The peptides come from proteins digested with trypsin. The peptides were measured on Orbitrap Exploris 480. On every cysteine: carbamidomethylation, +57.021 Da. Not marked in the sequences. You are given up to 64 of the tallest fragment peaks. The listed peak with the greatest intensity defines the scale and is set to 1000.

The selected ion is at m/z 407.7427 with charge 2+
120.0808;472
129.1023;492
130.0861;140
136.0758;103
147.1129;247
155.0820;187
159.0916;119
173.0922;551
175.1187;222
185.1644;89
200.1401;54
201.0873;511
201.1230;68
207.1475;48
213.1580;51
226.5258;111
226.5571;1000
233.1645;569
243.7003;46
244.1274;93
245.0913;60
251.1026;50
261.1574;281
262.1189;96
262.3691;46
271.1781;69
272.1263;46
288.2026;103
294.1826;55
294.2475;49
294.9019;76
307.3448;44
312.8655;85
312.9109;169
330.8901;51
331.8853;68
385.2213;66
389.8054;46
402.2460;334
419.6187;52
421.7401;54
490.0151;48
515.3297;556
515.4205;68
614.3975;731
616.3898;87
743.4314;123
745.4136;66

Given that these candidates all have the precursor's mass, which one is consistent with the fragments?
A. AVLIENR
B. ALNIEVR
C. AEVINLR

AEVINLR, option C.

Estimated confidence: very strong, 99%
Matched peaks:
* 614.3975 = y5
* 515.3297 = y4
* 173.0922 = a2
* 201.0873 = b2
* 402.2460 = y3
* 175.1187 = y1
* 288.2026 = y2
* 271.1781 = y2-NH3
* 385.2213 = y3-NH3